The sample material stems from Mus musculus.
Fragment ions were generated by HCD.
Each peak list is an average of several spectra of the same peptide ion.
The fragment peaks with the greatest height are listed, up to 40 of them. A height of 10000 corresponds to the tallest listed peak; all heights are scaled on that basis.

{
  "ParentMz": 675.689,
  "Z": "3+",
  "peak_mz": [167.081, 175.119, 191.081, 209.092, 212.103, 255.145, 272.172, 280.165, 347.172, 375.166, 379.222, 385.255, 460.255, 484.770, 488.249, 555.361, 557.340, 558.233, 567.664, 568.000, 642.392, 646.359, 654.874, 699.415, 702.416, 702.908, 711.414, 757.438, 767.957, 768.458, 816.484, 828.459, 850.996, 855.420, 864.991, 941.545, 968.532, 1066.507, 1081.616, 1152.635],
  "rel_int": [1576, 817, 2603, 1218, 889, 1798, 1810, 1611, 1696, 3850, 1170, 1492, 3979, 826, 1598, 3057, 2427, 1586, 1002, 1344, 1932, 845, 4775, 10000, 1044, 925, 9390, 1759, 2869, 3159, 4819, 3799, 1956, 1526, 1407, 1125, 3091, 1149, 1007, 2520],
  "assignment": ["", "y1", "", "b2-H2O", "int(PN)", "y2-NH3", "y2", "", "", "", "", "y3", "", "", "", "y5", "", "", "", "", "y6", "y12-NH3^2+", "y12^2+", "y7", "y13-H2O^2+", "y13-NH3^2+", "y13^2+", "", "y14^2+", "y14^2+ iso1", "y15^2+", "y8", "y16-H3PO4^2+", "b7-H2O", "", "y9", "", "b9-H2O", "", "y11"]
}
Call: EPS[Phospho]PILRPNLEGSGLLPR (very strong, 99%)
PTMs: phosphorylation on S3; Formula: C86H146N25O29P; Explained intensity: 66%; Bond coverage: 13 of 17